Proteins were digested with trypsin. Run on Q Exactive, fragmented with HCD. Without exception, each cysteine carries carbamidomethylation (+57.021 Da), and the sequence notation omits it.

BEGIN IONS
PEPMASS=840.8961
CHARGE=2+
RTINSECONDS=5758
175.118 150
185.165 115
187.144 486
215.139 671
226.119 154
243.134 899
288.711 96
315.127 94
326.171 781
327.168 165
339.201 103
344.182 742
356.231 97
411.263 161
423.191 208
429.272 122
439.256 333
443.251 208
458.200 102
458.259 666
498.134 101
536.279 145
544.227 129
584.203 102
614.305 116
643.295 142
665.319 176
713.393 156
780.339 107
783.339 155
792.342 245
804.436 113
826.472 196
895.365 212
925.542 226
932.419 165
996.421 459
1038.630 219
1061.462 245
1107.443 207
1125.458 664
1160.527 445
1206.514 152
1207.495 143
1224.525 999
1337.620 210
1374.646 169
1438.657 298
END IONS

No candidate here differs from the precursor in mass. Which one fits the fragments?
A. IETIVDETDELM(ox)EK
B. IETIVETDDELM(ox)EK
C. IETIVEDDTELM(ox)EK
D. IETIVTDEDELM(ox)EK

Candidate B: IETIVETDDELM(ox)EK.

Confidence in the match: 99%
Interpreted peaks: a2 (215.139); b2 (243.134); b3-18 (326.171); b3 (344.182); y3 (423.191); b4-18 (439.256); internal ETIV (443.251); y4 (536.279); y5 (665.319); y6 (780.339); y7 (895.365); y8-64 (932.419); y8 (996.421); y9-64 (1061.462); y9-18 (1107.443); y9 (1125.458); y10-64 (1160.527); y10-18 (1206.514); y10-17 (1207.495); y10 (1224.525); y11 (1337.620); y12 (1438.657)